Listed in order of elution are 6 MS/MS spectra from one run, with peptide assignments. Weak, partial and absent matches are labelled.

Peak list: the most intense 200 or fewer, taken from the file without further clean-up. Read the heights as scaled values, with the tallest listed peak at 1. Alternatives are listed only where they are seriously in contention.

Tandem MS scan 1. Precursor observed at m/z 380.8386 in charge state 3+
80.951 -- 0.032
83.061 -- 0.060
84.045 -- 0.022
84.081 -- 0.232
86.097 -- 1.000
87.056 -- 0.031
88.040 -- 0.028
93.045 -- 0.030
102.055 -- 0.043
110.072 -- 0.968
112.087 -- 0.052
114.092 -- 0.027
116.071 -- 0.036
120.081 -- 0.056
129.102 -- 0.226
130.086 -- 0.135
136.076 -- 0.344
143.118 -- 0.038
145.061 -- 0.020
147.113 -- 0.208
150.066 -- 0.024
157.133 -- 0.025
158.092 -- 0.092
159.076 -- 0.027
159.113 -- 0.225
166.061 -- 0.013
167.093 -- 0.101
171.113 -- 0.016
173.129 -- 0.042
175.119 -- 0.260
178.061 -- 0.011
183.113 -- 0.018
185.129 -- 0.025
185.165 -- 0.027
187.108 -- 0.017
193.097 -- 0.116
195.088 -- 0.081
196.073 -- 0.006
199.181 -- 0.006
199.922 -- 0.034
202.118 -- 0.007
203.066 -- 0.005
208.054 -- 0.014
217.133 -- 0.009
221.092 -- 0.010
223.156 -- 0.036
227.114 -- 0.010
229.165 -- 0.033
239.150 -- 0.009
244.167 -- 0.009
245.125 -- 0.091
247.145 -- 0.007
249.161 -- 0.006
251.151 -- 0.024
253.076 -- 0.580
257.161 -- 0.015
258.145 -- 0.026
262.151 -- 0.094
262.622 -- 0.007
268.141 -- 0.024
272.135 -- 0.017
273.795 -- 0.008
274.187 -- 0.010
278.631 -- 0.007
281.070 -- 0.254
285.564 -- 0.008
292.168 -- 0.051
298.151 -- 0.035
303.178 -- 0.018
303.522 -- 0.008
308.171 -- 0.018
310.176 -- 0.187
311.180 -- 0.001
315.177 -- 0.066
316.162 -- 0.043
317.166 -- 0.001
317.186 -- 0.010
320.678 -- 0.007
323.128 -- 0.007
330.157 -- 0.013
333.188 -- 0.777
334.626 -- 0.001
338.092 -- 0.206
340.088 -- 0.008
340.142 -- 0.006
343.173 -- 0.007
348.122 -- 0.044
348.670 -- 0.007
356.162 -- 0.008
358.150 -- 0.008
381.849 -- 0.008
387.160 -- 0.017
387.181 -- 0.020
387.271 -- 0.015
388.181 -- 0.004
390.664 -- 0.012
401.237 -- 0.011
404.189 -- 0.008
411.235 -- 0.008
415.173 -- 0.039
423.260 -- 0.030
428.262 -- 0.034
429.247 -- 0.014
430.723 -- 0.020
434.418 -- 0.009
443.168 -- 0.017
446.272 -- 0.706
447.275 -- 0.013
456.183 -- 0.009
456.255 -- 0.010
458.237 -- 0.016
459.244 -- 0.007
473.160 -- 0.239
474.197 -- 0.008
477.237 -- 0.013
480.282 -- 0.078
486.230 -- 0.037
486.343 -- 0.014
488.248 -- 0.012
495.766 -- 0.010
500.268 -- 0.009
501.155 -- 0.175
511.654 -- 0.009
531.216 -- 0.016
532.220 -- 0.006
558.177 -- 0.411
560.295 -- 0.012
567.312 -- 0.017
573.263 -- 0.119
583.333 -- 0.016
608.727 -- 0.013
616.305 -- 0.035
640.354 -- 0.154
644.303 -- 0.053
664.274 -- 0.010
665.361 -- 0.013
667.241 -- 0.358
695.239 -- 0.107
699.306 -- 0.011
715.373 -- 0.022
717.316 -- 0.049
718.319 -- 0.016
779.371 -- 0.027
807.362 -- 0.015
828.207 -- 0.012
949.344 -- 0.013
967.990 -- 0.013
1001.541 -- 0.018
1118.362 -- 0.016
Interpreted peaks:
175.119: y1 +R
262.151: y2 +S
333.188: y3 +A
446.272: y4 +I
583.333: y5 +H
292.168: y5^2
640.354: y6 +G
320.678: y6^2
430.723: y8^2 +GY
281.070: b2 +C(pyrocam)H
338.092: b3 +G
501.155: b4 +Y
558.177: b5 +G
695.239: b6 +H
348.122: b6^2
158.092: y1-17
245.125: y2-17
315.177: y3-18
316.162: y3-17
428.262: y4-18
429.247: y4-17
253.076: a2
473.160: a4
667.241: a6
157.133: IA-28 internal
159.076: AS internal
167.093: HG-28 internal
185.129: IA internal
193.097: GY-28 internal
195.088: HG internal
221.092: GY internal
223.156: HI-28 internal
251.151: HI internal
308.171: GHI internal
358.150: HGY internal
415.173: HGYG internal
86.097: imm(L/I)
110.072: imm(H)
112.087: imm(R-17)
136.076: imm(Y)
317.166: y3-17+i
447.275: y4+i
First choice: C(pyrocam)HGYGHIASR [75%]

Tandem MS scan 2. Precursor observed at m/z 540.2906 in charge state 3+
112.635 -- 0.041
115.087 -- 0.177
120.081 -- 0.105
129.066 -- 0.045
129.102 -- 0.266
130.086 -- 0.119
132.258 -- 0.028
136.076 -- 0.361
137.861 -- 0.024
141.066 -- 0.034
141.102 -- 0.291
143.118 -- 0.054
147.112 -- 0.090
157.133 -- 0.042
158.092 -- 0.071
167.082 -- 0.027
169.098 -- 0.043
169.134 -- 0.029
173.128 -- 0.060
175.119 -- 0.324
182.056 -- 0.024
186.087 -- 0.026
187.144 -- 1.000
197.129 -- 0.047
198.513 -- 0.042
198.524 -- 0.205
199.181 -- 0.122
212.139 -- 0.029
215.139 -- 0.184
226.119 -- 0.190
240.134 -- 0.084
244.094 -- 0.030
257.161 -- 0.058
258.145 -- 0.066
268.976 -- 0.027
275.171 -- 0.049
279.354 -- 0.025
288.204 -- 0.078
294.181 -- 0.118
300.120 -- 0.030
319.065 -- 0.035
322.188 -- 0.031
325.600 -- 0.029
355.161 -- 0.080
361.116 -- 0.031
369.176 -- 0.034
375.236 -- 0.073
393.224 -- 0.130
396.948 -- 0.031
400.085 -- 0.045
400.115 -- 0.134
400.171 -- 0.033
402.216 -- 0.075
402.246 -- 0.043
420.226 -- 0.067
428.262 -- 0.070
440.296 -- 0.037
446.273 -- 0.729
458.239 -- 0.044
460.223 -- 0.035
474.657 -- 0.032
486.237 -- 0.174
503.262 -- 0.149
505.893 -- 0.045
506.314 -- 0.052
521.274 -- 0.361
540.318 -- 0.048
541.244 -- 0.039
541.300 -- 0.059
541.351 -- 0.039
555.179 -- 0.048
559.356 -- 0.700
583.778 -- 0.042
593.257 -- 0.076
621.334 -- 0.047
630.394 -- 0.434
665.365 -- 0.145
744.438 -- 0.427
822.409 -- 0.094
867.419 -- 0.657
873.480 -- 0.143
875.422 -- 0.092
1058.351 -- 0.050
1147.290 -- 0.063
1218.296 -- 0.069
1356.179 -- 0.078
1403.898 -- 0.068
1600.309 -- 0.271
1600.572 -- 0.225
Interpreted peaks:
175.119: y1 +R
375.236: y3 +TV
446.273: y4 +A
559.356: y5 +L
630.394: y6 +A
744.438: y7 +N
873.480: y8 +E
257.161: b2 +(cam)-KA
420.226: b3 +Y
521.274: b4 +T
875.422: b7 +PQE
158.092: y1-17
428.262: y4-18
240.134: b2-17
120.081: b2-18^2
402.216: b3-18
503.262: b4-18
486.237: b8-18^2
186.087: NA internal
226.119: PQ internal
244.094: EN internal
355.161: PQE internal
136.076: imm(Y)
First choice: (cam)-KAYTPQENALATVR [65%]

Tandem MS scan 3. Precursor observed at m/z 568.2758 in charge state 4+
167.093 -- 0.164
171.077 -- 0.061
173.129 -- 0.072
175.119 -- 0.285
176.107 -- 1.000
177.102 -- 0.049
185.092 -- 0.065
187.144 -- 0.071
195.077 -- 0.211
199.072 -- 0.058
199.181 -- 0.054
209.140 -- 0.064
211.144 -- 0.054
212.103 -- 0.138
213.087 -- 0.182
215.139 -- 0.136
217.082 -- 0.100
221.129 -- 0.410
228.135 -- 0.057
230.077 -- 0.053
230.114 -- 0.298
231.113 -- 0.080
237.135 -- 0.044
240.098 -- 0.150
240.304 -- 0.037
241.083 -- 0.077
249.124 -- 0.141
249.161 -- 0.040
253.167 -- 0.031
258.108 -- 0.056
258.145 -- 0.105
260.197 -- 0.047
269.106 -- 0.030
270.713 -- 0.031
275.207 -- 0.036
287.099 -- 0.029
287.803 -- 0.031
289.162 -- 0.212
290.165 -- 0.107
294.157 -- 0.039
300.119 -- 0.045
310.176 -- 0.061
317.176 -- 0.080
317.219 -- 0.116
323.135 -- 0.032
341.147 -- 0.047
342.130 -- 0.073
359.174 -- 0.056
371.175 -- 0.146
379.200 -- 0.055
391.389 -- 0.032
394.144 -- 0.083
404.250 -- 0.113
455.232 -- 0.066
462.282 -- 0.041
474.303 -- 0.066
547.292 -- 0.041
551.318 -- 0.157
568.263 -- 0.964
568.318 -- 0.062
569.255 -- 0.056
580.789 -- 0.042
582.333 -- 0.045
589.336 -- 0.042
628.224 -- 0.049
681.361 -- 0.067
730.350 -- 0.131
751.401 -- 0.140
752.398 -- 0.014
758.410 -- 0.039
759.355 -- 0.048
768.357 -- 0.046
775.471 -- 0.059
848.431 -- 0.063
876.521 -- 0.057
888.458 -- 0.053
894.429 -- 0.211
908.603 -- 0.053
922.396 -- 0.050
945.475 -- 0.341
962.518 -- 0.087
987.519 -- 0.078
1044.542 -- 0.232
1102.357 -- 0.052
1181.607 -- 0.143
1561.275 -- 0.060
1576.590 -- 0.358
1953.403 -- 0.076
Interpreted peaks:
260.197: y2 +LK
317.219: y3 +G
404.250: y4 +S
551.318: y5 +F
751.401: y7 +AE
945.475: y8 +H(cam)
1044.542: y9 +V
1181.607: y10 +H
249.124: b2 +FT
231.113: b2-18
359.174: b3-18
221.129: a2
258.145: SGL internal
287.099: DNG internal
752.398: y7+i
First choice: FTQETDNGPVHVH(cam)AEFSGLK [25%]; or FTQETDNGPVH(cam)VHAEFSGLK [15%]

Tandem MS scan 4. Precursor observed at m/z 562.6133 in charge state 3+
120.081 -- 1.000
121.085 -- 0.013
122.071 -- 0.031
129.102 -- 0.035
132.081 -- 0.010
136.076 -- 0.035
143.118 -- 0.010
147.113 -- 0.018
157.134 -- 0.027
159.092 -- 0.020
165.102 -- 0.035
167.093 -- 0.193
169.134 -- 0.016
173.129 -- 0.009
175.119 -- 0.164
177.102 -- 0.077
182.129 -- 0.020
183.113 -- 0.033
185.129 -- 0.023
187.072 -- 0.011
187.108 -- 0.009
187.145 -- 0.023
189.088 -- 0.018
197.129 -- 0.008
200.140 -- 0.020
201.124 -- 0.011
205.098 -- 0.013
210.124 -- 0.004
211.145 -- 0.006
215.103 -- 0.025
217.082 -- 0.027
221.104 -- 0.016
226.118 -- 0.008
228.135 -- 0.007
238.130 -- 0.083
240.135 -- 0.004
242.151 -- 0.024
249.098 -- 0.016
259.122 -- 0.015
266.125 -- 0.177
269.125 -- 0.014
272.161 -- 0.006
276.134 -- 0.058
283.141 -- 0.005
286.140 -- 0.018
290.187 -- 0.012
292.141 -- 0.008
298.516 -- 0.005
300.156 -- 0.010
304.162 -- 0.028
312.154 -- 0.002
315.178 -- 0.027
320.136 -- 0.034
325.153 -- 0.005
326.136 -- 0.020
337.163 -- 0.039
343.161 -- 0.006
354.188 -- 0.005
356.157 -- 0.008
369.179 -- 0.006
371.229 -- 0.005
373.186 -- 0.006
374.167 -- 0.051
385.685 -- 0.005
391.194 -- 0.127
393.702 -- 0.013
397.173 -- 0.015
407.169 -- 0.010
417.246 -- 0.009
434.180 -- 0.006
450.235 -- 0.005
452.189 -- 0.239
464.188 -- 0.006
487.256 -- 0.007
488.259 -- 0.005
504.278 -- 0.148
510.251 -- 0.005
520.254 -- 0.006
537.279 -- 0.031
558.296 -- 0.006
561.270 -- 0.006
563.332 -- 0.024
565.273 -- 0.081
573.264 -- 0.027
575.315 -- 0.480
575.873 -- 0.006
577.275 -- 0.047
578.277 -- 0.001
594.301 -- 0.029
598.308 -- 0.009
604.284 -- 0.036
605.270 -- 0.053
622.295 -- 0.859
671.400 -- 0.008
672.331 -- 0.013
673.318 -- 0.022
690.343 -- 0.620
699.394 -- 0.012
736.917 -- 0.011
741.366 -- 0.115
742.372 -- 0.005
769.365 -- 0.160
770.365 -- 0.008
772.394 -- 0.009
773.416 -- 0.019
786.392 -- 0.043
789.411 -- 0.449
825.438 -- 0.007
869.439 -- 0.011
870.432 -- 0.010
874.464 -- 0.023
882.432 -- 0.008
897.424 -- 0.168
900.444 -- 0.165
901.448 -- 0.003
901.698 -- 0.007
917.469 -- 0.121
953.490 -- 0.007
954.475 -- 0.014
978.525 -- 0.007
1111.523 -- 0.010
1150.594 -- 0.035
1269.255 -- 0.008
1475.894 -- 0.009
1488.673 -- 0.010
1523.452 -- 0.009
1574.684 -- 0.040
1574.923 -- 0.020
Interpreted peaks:
175.119: y1 +R
304.162: y2 +E
391.194: y3 +S
504.278: y4 +L
575.315: y5 +A
690.343: y6 +D
789.411: y7 +V
917.469: y8 +Q
266.125: b2 +(cam)-HA
337.163: b3 +A
452.189: b4 +D
565.273: b5 +L
283.141: b5^2
622.295: b6 +G
769.365: b7 +F
897.424: b8 +Q
1111.523: b10 +VD
373.186: y3-18
374.167: y3-17
487.256: y4-17
672.331: y6-18
673.318: y6-17
900.444: y8-17
450.235: y8-18^2
434.180: b4-18
604.284: b6-18
167.093: a1
238.130: a2
537.279: a5
594.301: a6
741.366: a7
157.134: AL-28 internal
173.129: LS-28 internal
177.102: GF-28 internal
183.113: LS-18 internal
185.129: AL internal
187.072: AD internal
187.108: VD-28 internal
189.088: SE-28 internal
200.140: QV-28 internal
201.124: LS internal
205.098: GF internal
215.103: VD internal
217.082: SE internal
228.135: QV internal
272.161: ALS internal
276.134: FQ internal
286.140: DLG internal
300.156: ADL internal
343.161: QVD internal
120.081: imm(F)
121.085: imm(F)+i
742.372: a7+i
770.365: b7+i
901.448: y8-17+i
First choice: (cam)-HAADLGFQVDALSER [40%]; or H(cam)AADLGFQVDALSER [30%]

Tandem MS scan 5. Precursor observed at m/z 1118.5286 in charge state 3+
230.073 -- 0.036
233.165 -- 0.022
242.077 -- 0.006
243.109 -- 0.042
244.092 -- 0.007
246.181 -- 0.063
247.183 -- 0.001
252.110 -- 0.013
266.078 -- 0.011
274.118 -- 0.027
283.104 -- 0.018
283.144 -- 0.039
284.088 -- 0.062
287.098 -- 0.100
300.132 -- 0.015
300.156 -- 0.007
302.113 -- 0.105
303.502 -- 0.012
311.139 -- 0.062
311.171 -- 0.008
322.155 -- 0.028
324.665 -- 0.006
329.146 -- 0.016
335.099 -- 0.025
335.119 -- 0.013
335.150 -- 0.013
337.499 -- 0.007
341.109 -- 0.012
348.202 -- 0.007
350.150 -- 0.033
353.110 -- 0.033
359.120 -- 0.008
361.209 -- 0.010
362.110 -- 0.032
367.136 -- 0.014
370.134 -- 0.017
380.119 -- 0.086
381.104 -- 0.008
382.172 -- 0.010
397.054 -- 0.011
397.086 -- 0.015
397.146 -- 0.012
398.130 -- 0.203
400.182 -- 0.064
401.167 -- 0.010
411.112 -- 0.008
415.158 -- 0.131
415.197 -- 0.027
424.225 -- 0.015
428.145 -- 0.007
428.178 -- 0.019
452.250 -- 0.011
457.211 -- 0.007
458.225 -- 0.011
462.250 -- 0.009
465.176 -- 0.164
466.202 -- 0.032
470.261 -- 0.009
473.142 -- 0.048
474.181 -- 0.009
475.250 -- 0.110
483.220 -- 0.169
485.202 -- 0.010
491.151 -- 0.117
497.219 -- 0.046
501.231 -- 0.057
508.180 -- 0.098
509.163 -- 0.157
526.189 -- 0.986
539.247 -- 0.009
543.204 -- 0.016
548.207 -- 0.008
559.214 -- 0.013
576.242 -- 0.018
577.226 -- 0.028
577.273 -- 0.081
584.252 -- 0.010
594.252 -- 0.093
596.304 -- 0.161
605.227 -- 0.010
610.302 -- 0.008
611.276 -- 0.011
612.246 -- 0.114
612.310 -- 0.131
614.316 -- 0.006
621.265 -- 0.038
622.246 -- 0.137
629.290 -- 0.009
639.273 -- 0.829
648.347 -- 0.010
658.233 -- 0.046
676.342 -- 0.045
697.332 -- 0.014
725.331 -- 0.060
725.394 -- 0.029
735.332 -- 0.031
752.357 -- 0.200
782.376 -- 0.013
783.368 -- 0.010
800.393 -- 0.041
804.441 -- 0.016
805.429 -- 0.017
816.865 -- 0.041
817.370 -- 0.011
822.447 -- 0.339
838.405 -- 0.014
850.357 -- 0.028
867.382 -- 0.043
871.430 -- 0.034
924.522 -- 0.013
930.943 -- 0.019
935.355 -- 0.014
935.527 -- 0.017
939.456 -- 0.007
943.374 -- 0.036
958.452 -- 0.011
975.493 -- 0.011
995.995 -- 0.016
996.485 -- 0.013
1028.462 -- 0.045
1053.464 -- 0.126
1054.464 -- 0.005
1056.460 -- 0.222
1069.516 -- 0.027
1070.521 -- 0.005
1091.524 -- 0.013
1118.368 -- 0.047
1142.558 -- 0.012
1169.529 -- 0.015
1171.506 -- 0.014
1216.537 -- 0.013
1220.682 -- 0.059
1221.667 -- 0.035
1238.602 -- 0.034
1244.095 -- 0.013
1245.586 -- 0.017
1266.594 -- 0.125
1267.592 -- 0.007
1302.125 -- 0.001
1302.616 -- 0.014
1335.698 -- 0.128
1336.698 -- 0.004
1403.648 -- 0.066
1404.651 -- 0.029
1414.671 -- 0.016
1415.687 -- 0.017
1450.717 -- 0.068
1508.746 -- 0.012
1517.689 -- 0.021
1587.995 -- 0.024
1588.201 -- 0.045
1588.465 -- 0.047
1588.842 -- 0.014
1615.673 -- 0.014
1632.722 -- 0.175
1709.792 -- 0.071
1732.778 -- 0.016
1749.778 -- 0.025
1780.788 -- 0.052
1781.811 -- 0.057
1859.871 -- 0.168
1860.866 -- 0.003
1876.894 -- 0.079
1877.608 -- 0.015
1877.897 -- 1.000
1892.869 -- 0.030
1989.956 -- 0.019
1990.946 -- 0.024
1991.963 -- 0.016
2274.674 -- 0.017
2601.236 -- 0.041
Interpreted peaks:
246.181: y2 +VK
361.209: y3 +D
475.250: y4 +N
612.310: y5 +H
725.394: y6 +L
822.447: y7 +P
935.527: y8 +I
1220.682: y10 +RE
1335.698: y11 +D
1450.717: y12 +D
1877.897: y17
939.456: y17^2
995.995: y18^2 +I
1244.095: y21^2 +WYF
244.092: b2 +EN
398.130: b4 +GN(-nh3)
526.189: b5 +Q
639.273: b6 +L
752.357: b7 +I
867.382: b8 +D
1053.464: b9 +W
1216.537: b10 +Y
458.225: y4-17
804.441: y7-18
1859.871: y17-18
930.943: y17-17^2
283.104: b3-18
284.088: b3-17
380.119: b4-18
381.104: b4-17
508.180: b5-18
509.163: b5-17
621.265: b6-18
622.246: b6-17
735.332: b7-17
850.357: b8-17
370.134: a4
611.276: a6
252.110: HN internal
274.118: DW-28 internal
283.144: YF-28 internal
302.113: DW internal
311.139: YF internal
322.155: WY-28 internal
329.146: NDV internal
348.202: PLH internal
350.150: WY internal
367.136: HND internal
397.146: NGN(-nh3)Q internal
415.197: IDW internal
424.225: YFI internal
428.178: PAGSD internal
452.250: N(-nh3)QLI internal
465.176: DWY internal
466.202: HNDV internal
470.261: QLID internal
497.219: WYF internal
543.204: PAGSDD internal
577.273: PLHND internal
610.302: WYFI internal
612.246: DWYF internal
676.342: PLHNDV internal
247.183: y2+i
1054.464: b9+i
1336.698: y11+i
1860.866: y17-18+i
First choice: ENGN(-nh3)QLIDWYFIPAGSDDDREIPLHNDVK [50%]; or EN(-nh3)GNQLIDWYFIPAGSDDDREIPLHNDVK [20%]

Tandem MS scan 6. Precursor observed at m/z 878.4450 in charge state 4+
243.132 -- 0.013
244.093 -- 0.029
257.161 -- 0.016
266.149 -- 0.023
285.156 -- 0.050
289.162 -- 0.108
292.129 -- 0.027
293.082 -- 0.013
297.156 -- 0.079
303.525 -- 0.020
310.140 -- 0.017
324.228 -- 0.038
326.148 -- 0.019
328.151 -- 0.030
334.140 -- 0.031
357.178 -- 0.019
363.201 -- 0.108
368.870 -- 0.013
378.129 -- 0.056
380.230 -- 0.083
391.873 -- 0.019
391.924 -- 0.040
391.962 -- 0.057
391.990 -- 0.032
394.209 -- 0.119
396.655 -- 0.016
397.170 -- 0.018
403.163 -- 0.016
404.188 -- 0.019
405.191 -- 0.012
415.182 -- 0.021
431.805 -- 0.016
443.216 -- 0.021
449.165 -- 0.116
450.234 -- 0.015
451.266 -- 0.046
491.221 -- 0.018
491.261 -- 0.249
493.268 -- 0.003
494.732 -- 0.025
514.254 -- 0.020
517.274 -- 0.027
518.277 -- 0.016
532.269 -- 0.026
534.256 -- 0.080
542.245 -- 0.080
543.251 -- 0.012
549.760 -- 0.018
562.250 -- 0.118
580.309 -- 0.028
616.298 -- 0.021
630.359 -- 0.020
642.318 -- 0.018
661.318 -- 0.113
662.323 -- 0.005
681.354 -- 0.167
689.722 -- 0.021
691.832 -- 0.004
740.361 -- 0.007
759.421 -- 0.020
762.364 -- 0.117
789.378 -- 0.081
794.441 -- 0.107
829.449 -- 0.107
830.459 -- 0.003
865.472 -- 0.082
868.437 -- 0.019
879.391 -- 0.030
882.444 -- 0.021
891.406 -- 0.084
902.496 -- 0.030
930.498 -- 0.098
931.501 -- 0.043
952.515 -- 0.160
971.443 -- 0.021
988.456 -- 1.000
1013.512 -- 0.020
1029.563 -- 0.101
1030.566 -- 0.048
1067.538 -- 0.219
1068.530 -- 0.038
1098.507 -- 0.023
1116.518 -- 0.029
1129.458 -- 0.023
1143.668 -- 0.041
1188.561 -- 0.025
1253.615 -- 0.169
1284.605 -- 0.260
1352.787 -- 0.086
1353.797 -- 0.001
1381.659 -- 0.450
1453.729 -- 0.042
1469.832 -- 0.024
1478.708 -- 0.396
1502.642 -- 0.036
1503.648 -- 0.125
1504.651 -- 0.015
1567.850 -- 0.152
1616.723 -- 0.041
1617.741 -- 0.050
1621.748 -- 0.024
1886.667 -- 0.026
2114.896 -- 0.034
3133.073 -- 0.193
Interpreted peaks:
289.162: y2 +NR
404.188: y3 +D
517.274: y4 +I
630.359: y5 +L
829.449: y7 +AQ
930.498: y8 +T
1029.563: y9 +V
1352.787: y12 +PLL
562.250: b10^2
1502.642: b13 +SYE
244.093: b3-18
357.178: b4-18
518.277: y4+i
830.459: y7+i
931.501: y8+i
1030.566: y9+i
1353.797: y12+i
1503.648: b13+i
1504.651: b13+2i
First choice: SSSLYAEFTHSYEIPETVDPLLVTAQLIDNR at M+2 [90%]
Elemental formula: C157H242N38O53
Bond coverage: 10 of 30
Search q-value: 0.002

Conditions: This sample is of Schistosoma mansoni origin. The sample: material: esophageal fragment; time: adult, 45 days after mouse infection. Digestion enzyme: trypsin.